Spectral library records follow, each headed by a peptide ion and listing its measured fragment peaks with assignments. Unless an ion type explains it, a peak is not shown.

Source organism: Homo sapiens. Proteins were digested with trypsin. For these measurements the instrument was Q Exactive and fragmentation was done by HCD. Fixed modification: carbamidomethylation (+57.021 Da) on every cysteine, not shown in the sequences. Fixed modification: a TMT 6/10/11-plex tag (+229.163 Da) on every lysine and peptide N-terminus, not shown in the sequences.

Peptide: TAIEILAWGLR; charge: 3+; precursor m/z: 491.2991
	[143.1179,4] (int GL-CO)
	[157.1335,2] (int AI-CO)
	[158.0923,7] (y_1-NH3)
	[159.0915,13] (imm W)
	[171.1126,2] (int GL)
	[175.1188,16] (y_1)
	[185.1282,1] (int AI)
	[199.1806,2] (int IL-CO)
	[227.1750,1] (int IL)
	[230.1288,3] (int AW-CO)
	[230.1701,5] (whole tag)
	[244.1078,4] (int WG)
	[257.6419,4] (y_4-NH3 2+)
	[258.1237,3] (int AW)
	[271.1763,3] (y_2-NH3)
	[288.2031,2] (y_2)
	[303.2230,2] (a_1)
	[315.1451,6] (int AWG)
	[328.1978,7] (y_3-NH3)
	[331.2177,10] (b_1)
	[345.2243,18] (y_3)
	[357.1914,1] (int WGL)
	[374.2598,6] (a_2)
	[384.2434,2] (b_2-H2O)
	[402.2548,33] (b_2)
	[428.2289,2] (int LAWG)
	[487.3439,7] (a_3)
	[514.2773,6] (y_4-NH3)
	[515.3389,36] (b_3)
	[531.3038,30] (y_4)
	[585.3130,3] (y_5-NH3)
	[602.3407,43] (y_5)
	[616.3866,11] (a_4)
	[644.3813,100] (b_4)
	[715.4248,21] (y_6)
	[729.4706,5] (a_5)
	[739.4565,1] (b_5-H2O)
	[757.4657,27] (b_5)
	[828.5096,4] (y_7)
	[870.5485,3] (b_6)
	[941.5865,1] (b_7)
Posterior probability: 0.99

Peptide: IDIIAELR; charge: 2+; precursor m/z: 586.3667
	[157.1334,5] (int IA-CO)
	[158.0924,22] (y_1-NH3)
	[175.1189,71] (y_1)
	[185.1284,5] (int IA)
	[201.0870,6] (int AE)
	[201.1233,5] (int DI-CO)
	[229.1185,7] (int DI)
	[230.1702,88] (whole tag)
	[271.1764,21] (y_2-NH3)
	[288.2029,100] (y_2)
	[314.1707,6] (int IAE)
	[315.2591,21] (a_1)
	[342.2029,7] (int DII)
	[343.2542,23] (b_1)
	[413.2393,5] (int DIIA)
	[458.2812,85] (b_2)
	[471.2556,4] (y_4-NH3)
	[488.2833,5] (y_4)
	[543.3709,8] (a_3)
	[571.3652,60] (b_3)
	[601.3654,8] (y_5)
	[656.4556,4] (a_4)
	[684.4494,50] (b_4)
	[714.4509,42] (y_6)
	[755.4866,45] (b_5)
	[812.4506,4] (y_7-NH3)
	[829.4772,25] (y_7)
	[856.5369,8] (a_6)
	[884.5294,34] (b_6)
Posterior probability: 0.99

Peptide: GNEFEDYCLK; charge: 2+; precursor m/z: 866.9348
	[136.0759,4] (imm Y)
	[230.1702,100] (whole tag)
	[287.1916,10] (b_1)
	[373.2386,6] (a_2)
	[376.2752,58] (y_1)
	[401.2347,16] (b_2)
	[408.1383,5] (int EDY)
	[489.3600,21] (y_2)
	[502.2812,20] (a_3)
	[530.2772,29] (b_3)
	[649.3893,20] (y_3)
	[677.3456,10] (b_4)
	[778.3966,5] (a_5)
	[806.3918,15] (b_5)
	[812.4547,51] (y_4)
	[857.9265,6] (p-H2O 2+)
	[921.4150,77] (b_6)
	[927.4867,19] (y_5)
	[1084.4808,10] (b_7)
	[1203.5922,17] (y_7)
	[1216.5116,7] (a_8)
	[1244.5077,23] (b_8)
	[1357.5984,8] (b_9)
Posterior probability: 0.99

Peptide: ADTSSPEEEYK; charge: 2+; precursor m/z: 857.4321
	[230.1699,100] (whole tag)
	[273.2117,9] (a_1)
	[301.2072,6] (b_1)
	[376.2752,28] (y_1)
	[416.2341,66] (b_2)
	[489.2839,6] (a_3)
	[517.2810,19] (b_3)
	[539.3373,38] (y_2)
	[604.3133,29] (b_4)
	[663.3503,23] (a_5)
	[668.3790,10] (y_3)
	[691.3458,31] (b_5)
	[1018.4933,6] (a_8)
	[1023.5176,27] (y_6)
	[1046.4807,10] (b_8)
	[1175.5188,21] (b_9)
	[1298.6193,8] (y_9)
Posterior probability: 0.99